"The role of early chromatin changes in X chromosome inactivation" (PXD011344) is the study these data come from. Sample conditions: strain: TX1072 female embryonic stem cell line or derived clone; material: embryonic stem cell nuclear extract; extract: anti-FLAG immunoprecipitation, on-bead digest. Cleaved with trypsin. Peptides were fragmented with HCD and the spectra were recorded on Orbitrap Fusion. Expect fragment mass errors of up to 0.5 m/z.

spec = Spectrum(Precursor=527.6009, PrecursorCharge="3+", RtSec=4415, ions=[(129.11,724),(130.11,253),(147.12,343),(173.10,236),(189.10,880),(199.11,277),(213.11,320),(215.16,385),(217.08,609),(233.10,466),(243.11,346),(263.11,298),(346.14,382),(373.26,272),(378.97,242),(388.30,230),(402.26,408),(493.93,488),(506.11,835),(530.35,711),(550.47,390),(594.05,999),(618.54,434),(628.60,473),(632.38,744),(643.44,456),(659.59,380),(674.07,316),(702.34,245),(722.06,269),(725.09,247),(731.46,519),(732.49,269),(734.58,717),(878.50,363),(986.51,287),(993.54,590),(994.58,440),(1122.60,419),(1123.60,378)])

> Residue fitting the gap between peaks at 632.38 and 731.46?
The gap equals 99.08 and corresponds to valine (V), which has a residue mass of 99.07.

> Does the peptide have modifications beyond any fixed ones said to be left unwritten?
No modifications to list.

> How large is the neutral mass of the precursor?
The calculation (m/z − 1.00728) × 3 returns 1579.781 Da.

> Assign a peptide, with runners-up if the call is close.
1. LCELEDFVEDLKK - firm

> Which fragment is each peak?
189.10: a_2 | 632.38: y_5 | 129.11: y_1-H2O | 734.58: y_12 2+ | 217.08: b_2 | 993.54: y_8 | 731.46: y_6 | 994.58: y_8 isotope | 618.54: y_10 2+ | 1122.60: y_9 | 346.14: b_3 | 1123.60: y_9 isotope | 878.50: y_7 | 147.12: y_1 | 199.11: b_2-H2O | 732.49: y_6 isotope | 388.30: y_3

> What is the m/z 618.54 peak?
m/z 618.54 is identified as y_10 2+, representing the last 10 residues (LEDFVEDLKK), charge 2+.

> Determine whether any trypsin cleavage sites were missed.
Count: 1. Location: after K12.